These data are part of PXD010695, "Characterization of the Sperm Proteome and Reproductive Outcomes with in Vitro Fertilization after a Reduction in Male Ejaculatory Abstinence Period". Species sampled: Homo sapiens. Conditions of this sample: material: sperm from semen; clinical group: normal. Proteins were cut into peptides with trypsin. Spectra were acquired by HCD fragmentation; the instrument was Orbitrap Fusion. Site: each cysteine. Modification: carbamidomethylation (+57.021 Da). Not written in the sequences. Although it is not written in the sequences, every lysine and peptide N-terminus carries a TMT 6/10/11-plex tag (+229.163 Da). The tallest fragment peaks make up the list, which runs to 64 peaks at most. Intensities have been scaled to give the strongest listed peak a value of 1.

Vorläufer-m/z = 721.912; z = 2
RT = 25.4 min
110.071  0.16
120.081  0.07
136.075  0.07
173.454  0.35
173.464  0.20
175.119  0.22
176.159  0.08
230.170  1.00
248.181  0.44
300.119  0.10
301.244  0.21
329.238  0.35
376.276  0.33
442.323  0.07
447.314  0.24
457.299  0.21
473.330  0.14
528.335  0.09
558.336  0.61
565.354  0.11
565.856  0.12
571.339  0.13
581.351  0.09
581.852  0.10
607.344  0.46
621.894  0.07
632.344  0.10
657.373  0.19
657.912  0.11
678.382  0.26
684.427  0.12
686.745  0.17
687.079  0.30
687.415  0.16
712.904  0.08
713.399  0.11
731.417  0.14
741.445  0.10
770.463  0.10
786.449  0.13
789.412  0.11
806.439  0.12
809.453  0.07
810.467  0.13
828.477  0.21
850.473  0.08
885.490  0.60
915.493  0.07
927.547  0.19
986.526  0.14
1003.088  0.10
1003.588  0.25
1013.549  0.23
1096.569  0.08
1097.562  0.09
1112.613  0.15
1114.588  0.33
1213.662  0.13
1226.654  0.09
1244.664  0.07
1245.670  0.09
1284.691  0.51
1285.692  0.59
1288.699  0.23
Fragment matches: 175.119 [y1]; 230.170 [cleaved tag]; 301.244 [a1]; 329.238 [b1]; 457.299 [b2]; 528.335 [b3]; 558.336 [y5]; 657.373 [b4]; 712.904 [parent-H2O++]; 713.399 [parent-NH3++]; 770.463 [b5]; 786.449 [y7]; 885.490 [b6]; 915.493 [y8]; 986.526 [y9]; 1013.549 [b7]; 1096.569 [y10-H2O]; 1097.562 [y10-NH3]; 1112.613 [b8]; 1114.588 [y10]
Shortlist:
1) VQAELDQVVGR [confident]
Elemental formula: C59[13C]4H108N17[15N]O20
Calculated monoisotopic mass: 1441.8092 Da
Protein: Cytochrome P450 1B1 (CYP1B1, Q16678)
Position in protein: 356-366
Organism: Homo sapiens
Observed mass: 1441.809 Da
Order taken from the database: V9-G10